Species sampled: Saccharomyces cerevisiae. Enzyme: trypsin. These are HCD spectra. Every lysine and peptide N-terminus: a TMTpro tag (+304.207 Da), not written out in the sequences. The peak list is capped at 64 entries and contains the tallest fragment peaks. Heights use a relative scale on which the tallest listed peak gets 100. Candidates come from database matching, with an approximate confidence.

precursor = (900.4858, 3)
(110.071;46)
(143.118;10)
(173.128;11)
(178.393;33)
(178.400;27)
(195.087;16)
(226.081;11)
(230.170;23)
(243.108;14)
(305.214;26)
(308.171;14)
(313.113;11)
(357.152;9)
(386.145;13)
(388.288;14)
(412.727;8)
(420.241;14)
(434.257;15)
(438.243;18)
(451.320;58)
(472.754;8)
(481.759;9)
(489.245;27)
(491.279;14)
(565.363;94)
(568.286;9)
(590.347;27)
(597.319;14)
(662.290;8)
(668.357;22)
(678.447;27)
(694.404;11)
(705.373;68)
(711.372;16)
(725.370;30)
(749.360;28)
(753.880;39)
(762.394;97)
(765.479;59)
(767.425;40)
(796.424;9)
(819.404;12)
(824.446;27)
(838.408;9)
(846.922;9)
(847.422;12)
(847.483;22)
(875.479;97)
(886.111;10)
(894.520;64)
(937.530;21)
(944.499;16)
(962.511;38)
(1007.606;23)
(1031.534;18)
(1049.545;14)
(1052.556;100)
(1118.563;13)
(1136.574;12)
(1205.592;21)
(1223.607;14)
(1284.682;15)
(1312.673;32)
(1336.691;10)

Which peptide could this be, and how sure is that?
DAVDGISSSSLNNQIESLNK, almost certain, 99%

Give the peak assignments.
243.108 → internal NQ
305.214 → intact tag
357.152 → internal NNQ
420.241 → b1
451.320 → y1
491.279 → b2
565.363 → y2
590.347 → b3
678.447 → y3
705.373 → b4
762.394 → b5
765.479 → y4
847.483 → a6
875.479 → b6
894.520 → y5
944.499 → b7-H2O
962.511 → b7
1007.606 → y6
1031.534 → b8-H2O
1049.545 → b8
1118.563 → b9-H2O
1136.574 → b9
1205.592 → b10-H2O
1223.607 → b10
1336.691 → b11

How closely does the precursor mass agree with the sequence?
The calculated m/z equals 900.4830; accordingly, the error equals +3.2 ppm.

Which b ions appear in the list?
b1, b2, b3, b4, b5, b6, b7, b8, b9, b10 and b11.